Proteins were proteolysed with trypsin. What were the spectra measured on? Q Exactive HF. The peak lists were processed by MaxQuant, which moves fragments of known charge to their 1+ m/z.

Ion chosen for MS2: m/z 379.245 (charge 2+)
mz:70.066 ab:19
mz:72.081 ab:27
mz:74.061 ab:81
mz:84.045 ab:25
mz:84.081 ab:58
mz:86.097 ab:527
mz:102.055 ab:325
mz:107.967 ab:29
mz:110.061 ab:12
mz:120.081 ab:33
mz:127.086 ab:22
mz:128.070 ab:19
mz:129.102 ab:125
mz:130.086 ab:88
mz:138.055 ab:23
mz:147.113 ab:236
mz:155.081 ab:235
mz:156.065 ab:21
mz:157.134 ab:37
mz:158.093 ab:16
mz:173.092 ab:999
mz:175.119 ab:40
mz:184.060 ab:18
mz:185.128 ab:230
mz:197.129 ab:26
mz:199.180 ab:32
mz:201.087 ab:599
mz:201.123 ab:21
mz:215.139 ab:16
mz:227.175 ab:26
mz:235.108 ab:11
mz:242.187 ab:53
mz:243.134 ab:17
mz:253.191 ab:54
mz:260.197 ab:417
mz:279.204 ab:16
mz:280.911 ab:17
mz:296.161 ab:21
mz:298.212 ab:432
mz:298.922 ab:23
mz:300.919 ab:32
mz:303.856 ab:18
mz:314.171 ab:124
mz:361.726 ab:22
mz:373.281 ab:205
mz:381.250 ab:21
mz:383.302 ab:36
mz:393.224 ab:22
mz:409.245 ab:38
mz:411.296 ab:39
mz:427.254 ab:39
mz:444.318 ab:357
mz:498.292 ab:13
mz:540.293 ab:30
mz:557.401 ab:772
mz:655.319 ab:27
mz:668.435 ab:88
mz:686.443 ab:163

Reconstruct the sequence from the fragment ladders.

The precursor at m/z 379.245 with charge 2+ has a neutral mass of 756.475 Da.

y series read C-terminus first; origin at water plus a proton (19.018):
y1 147.113: +128.095 = K
y2 260.197: +113.084 = L/I
y3 373.281: +113.084 = L/I
y4 444.318: +71.037 = A
y5 557.401: +113.083 = L/I
y6 686.443: +129.042 = E
From the final y ion to the whole peptide (MH+): 71.04 = A

b ladder as read from the N-terminus, with a proton (1.007) as the base:
b2 201.087: +200.080 = a gap that could be A + E, or C + P
b3 314.171: +113.084 = L/I
b5 498.292: +184.121 = a gap that could be A + L/I
Subtracting water and the last b ion from MH+: 241.18 = a gap that could be K + L/I

Matched to AELALLK, 756.475 Da calc. The masses do not tell L from I, so that choice is not read from the ladders.

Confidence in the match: secure
Peak assignments: 84.045 is imm. E-H2O, 84.081 is imm. K-NH3, 86.097 is imm. L/I, 102.055 is imm. E, 129.102 is y1-H2O, 130.086 is y1-NH3, 147.113 is y1, 157.134 is internal LA-CO, 173.092 is a2, 185.128 is internal LA, 199.180 is internal LL-CO, 201.087 is b2, 215.139 is internal EL-CO, 227.175 is internal LL, 242.187 is y2-H2O, 243.134 is internal EL, 260.197 is y2, 279.204 is y5(2+), 296.161 is b3-H2O, 298.212 is internal LAL, 314.171 is b3, 373.281 is y3, 411.296 is internal LALL, 427.254 is internal ELAL, 444.318 is y4, 498.292 is b5, 557.401 is y5, 668.435 is y6-H2O, 686.443 is y6